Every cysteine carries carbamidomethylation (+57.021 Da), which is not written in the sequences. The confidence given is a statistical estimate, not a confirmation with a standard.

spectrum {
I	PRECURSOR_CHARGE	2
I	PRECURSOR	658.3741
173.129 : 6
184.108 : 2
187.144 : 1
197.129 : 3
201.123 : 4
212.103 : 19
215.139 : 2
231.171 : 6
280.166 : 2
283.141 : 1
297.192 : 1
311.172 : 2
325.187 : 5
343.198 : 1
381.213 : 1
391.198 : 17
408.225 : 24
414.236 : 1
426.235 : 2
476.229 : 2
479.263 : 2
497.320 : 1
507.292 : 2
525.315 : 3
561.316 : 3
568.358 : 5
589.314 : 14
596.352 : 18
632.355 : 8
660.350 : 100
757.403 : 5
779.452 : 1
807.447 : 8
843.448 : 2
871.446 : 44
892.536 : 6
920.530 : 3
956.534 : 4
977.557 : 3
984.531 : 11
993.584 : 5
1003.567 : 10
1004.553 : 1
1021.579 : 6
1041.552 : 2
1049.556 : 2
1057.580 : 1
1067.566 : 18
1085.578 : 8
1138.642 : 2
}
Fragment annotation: 231.171 -> y2 +VL | 476.229 -> b4 | 589.314 -> b5 +L | 660.350 -> b6 +A | 757.403 -> b7 +P | 871.446 -> b8 +N | 984.531 -> b9 +L | 1085.578 -> b10 +T | 525.315 -> b5-CH4SO | 596.352 -> b6-CH4SO | 807.447 -> b8-CH4SO | 920.530 -> b9-CH4SO | 1021.579 -> b10-CH4SO | 1067.566 -> b10-H2O | 561.316 -> a5 | 632.355 -> a6 | 843.448 -> a8 | 956.534 -> a9 | 1057.580 -> a10 | 173.129 -> TV-CO internal | 184.108 -> PN-CO internal | 187.144 -> LT-CO internal | 197.129 -> LT-H2O internal | 201.123 -> TV internal | 212.103 -> PN internal | 215.139 -> LT internal | 283.141 -> APN internal | 325.187 -> PNL internal | 426.235 -> PNLT internal
Sequence: RM[+15.9949]TALAPNLTVL
Confidence in the match: 0.99
PTMs: oxidation on M2
Chemical formula: C57H102N16O17S
Intensity explained: 77%
Bonds covered: 7 of 11
Measured neutral mass: 1314.734 Da
Specificity: one end was not made by the enzyme
Order taken from the database: R1-A4, V11-L12

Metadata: Sampled organism(s): Caenorhabditis elegans. Experimental condition: strain: syp-4::ha(ie29); gfp::cosa-1(meIs8); genotype: HA-tagged SYP-4, GFP-tagged COSA-1; material: meiotic nuclei from germline; time: young adult (48 hours after L1); medium: peptone-enriched nematode growth medium with E. coli OP50; treatment: bait: anti-HA antibody (SYP-4::HA); extract: anti-HA immunoprecipitation, in-gel digestion. Peptides were generated by digestion with chymotrypsin.